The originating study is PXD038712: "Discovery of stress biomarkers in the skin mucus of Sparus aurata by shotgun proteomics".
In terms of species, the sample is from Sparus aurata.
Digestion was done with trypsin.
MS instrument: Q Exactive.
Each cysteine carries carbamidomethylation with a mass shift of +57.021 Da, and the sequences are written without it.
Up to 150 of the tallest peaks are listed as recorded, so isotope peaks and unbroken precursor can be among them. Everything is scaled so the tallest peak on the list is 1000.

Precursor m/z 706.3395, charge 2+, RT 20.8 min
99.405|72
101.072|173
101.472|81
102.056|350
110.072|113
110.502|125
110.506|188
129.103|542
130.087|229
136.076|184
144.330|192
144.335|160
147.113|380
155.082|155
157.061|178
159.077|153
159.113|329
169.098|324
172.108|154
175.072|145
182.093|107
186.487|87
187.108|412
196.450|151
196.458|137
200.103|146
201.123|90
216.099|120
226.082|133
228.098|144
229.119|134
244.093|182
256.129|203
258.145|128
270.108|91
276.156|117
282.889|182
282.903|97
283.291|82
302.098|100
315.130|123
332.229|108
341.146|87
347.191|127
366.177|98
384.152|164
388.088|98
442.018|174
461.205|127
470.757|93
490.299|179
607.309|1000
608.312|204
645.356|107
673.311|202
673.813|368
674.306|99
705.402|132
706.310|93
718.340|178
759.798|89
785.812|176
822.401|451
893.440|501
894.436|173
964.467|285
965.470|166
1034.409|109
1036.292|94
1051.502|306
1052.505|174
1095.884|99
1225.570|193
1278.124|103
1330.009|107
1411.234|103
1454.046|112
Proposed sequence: VSSSSAASQPYAEK 99%
Elemental formula: C59H94N16O24; Monoisotopic mass: 1410.6627 Da; Bonds covered: 9 of 13; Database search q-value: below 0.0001; Protein's organism: Sparus aurata; Order not shown by the fragments: V1-S2, S8-Q9, P10-Y11
Labelled peaks:
147.11 → y1
276.16 → y2
347.19 → y3
607.31 → y5
822.40 → y7
893.44 → y8
964.47 → y9
1051.50 → y10
1225.57 → y12
187.11 → b2
129.10 → y1-H2O
130.09 → y1-NH3
258.15 → y2-H2O
718.34 → y6-NH3
169.10 → b2-H2O
256.13 → b3-H2O
159.11 → a2
157.06 → int SS-H2O
159.08 → int SA
175.07 → int SS
216.10 → int SQ
461.21 → int PYAE
101.07 → imm. Q
102.06 → imm. E
136.08 → imm. Y
608.31 → y5 isotope
894.44 → y8 isotope
965.47 → y9 isotope
1052.51 → y10 isotope